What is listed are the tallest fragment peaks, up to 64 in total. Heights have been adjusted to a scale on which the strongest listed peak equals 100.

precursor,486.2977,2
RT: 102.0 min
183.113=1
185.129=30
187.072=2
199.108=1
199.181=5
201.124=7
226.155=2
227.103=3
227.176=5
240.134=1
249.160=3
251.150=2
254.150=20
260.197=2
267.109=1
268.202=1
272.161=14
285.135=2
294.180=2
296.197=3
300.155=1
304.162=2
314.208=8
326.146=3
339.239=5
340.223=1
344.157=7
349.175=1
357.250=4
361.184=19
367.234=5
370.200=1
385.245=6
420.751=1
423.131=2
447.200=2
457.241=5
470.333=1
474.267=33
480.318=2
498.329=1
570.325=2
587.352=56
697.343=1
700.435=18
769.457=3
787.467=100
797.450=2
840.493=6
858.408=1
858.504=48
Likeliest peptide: IASILIGER 0.99
Modified residues: none
Bond coverage: 7 of 8
From protein: Probable nicotinate-nucleotide pyrophosphorylase [carboxylating] (nadC, Q8KB55)
Taxon: Chlorobaculum tepidum
Residues the ladder does not order: E8-R9
Ion assignments:
183.113=1 (int(SI-H2O))
185.129=30 (b2)
187.072=2 (int(GE))
199.108=1 (?)
199.181=5 (int(IL-CO))
201.124=7 (int(SI))
226.155=2 (?)
227.103=3 (?)
227.176=5 (int(IL))
240.134=1 (?)
249.160=3 (?)
251.150=2 (?)
254.150=20 (b3-H2O)
260.197=2 (?)
267.109=1 (?)
268.202=1 (?)
272.161=14 (b3)
285.135=2 (?)
294.180=2 (y5++)
296.197=3 (int(SIL-H2O))
300.155=1 (int(IGE))
304.162=2 (y2)
314.208=8 (int(SIL))
326.146=3 (?)
339.239=5 (?)
340.223=1 (?)
344.157=7 (y3-NH3)
349.175=1 (?)
357.250=4 (a4)
361.184=19 (y3)
367.234=5 (b4-H2O)
370.200=1 (?)
385.245=6 (b4)
420.751=1 (y8-H2O++)
423.131=2 (?)
447.200=2 (?)
457.241=5 (y4-NH3)
470.333=1 (a5)
474.267=33 (y4)
480.318=2 (b5-H2O)
498.329=1 (b5)
570.325=2 (y5-NH3)
587.352=56 (y5)
697.343=1 (?)
700.435=18 (y6)
769.457=3 (y7-H2O)
787.467=100 (y7)
797.450=2 (?)
840.493=6 (y8-H2O)
858.408=1 (?)
858.504=48 (y8)

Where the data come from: Taxon: Chlorobaculum tepidum TLS. Sample conditions: material: whole cell lysate; time: 40 hours post incubation. The protease used was trypsin. The technique used to fragment the peptides was HCD.